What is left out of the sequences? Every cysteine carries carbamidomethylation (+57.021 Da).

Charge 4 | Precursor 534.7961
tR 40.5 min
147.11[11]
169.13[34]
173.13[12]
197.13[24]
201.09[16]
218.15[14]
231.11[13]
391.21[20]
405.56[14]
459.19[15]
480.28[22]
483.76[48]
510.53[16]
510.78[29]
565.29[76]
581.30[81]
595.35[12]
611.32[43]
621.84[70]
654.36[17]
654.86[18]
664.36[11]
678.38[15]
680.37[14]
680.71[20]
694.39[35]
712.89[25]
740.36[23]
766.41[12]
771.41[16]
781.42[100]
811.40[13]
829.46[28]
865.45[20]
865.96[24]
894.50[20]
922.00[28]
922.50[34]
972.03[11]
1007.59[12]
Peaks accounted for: 147.11 [y1 +K]; 581.30 [y4 +YRD]; 694.39 [y5 +I]; 781.42 [y6 +S]; 391.21 [y6^2]; 894.50 [y7 +I]; 1007.59 [y8 +L]; 654.36 [y10^2 +HY]; 771.41 [y12^2 +PH]; 865.45 [y14^2 +ST]; 922.00 [y15^2 +I]; 680.37 [y17^3 +PV]; 510.53 [y17^4]; 595.35 [b6]; 829.46 [b8 +PH]; 483.76 [b9^2 +H]; 565.29 [b10^2 +Y]; 621.84 [b11^2 +L]; 678.38 [b12^2 +I]; 712.89 [b13-H2O^2]; 169.13 [internal PV-CO]; 197.13 [internal PV]; 510.78 [y17^4 M+1]; 654.86 [y10^2 M+1]; 680.71 [y17^3 M+1]; 865.96 [y14^2 M+1]; 922.50 [y15^2 M+1]
Putative peptide: PPVISTPHHYLISIYRDK - 98%
Formula: C100H154N26O26 | Monoisotopic mass: 2135.1528 Da | Precursor mass error: +1.2 ppm | Share of listed intensity explained: 79% | Bonds covered: 12 of 17

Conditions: The study covers Homo sapiens and Mus musculus. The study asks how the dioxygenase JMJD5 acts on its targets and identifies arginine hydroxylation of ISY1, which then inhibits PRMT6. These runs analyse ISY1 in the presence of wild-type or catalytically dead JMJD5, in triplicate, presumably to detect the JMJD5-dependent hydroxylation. Experimental condition: genotype: JMJD5 wild type. The protease here was trypsin. Measured on Orbitrap Fusion Lumos (HCD).